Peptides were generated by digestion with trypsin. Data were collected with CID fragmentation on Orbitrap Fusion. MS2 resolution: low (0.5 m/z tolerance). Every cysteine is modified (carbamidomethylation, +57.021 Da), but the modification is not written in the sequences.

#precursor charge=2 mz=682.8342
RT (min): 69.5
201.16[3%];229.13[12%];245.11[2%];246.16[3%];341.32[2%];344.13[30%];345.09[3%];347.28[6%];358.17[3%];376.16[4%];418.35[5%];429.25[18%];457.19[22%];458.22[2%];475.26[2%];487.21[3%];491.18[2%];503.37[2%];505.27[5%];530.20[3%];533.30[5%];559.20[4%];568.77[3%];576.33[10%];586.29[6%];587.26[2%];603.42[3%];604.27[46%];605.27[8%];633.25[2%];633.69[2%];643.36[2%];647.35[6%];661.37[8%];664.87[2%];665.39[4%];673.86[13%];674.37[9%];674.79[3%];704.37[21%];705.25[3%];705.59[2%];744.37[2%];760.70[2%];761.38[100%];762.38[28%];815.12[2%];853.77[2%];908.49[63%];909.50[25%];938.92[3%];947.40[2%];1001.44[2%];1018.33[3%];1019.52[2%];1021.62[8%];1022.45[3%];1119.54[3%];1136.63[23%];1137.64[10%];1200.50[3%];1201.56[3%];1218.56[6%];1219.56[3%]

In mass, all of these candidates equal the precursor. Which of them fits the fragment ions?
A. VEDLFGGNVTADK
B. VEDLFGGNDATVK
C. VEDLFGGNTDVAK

Answer: B
b and y ions matched to peaks: 15 for A, 21 for B and 15 for C.

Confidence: 0.99
Marked peaks:
201.16 → a2
229.13 → b2
246.16 → y2
344.13 → b3
347.28 → y3
418.35 → y4
429.25 → a4
457.19 → b4
458.22 → b4 isotope
533.30 → y5
568.77 → y11++
576.33 → a5
586.29 → b5-H2O
604.27 → b5
605.27 → b5 isotope
643.36 → b6-H2O
647.35 → y6
661.37 → b6
673.86 → precursor-H2O++
704.37 → y7
705.25 → y7 isotope
744.37 → y8-NH3
761.38 → y8
762.38 → y8 isotope
908.49 → y9
909.50 → y9 isotope
947.40 → b9
1001.44 → b10-NH3
1018.33 → b10
1019.52 → b10 isotope
1021.62 → y10
1022.45 → y10 isotope
1136.63 → y11
1137.64 → y11 isotope
1200.50 → b12-H2O
1218.56 → b12
1219.56 → b12 isotope